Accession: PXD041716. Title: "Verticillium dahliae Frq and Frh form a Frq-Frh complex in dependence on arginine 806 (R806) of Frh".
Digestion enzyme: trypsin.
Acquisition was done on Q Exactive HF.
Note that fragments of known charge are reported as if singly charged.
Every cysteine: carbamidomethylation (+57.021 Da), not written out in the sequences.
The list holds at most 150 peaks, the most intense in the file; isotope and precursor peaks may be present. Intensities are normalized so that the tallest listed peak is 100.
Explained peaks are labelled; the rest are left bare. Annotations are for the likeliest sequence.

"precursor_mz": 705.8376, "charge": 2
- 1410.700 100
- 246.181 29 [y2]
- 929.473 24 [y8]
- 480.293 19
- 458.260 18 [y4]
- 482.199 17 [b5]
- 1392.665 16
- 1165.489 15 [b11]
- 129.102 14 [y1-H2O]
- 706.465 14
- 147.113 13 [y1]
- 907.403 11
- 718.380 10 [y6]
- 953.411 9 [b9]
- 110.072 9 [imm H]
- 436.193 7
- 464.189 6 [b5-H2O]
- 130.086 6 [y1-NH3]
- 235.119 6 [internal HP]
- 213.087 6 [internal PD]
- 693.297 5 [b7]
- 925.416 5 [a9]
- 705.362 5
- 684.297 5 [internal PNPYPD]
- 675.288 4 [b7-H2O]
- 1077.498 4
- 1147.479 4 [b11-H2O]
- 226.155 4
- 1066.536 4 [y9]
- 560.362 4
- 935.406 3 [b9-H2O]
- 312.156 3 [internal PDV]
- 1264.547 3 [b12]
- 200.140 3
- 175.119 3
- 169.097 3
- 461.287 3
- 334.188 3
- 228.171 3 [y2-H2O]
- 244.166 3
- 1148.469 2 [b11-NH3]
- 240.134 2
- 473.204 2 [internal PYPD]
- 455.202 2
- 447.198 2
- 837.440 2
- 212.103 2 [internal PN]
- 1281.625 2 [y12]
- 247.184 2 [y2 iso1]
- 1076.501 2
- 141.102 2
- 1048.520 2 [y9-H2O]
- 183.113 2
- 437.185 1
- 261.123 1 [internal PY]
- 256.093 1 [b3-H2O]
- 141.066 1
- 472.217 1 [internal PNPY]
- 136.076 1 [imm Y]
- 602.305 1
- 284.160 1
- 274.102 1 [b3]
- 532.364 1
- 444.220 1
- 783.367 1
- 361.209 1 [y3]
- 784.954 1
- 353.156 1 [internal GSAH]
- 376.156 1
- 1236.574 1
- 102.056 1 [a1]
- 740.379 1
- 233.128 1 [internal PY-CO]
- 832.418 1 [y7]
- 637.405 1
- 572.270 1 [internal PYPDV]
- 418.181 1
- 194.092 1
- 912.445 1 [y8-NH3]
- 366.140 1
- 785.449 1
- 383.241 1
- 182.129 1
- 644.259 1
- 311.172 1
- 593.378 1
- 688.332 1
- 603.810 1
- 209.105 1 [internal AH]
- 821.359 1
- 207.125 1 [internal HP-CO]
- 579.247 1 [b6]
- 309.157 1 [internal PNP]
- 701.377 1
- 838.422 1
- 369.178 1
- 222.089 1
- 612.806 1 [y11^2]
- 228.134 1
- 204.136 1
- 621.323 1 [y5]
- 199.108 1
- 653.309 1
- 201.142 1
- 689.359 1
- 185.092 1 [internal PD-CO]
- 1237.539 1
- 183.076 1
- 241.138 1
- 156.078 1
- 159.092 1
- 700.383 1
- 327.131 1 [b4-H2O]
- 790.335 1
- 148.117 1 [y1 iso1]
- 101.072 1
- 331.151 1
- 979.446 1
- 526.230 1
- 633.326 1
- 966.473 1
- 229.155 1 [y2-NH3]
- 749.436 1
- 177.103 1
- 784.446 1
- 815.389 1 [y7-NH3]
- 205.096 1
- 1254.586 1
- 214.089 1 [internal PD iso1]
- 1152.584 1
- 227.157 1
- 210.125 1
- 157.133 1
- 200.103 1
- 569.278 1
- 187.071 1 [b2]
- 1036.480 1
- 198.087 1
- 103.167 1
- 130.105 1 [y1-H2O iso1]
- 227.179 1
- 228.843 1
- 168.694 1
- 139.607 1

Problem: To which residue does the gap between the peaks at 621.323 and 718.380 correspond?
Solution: The observed gap, 97.057, agrees with the residue mass of proline (P), 97.053.

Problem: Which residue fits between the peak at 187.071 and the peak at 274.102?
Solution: Delta = 87.031; match: serine (S) (residue mass 87.032).

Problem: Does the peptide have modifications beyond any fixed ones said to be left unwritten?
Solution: No, none.

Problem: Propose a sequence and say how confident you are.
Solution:
* EGSAHPNPYPDVK (confidence 0.99)

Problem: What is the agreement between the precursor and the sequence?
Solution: Since the calculated m/z is 705.8360, the error works out to +2.2 ppm.

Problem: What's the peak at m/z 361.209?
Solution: That's y3 at m/z 361.209, in other words the last 3 residues (DVK), charge 1+.

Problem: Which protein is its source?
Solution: Coatomer subunit zeta (BJF96_g1971, A0A2J8E4T5), residues 41 to 53.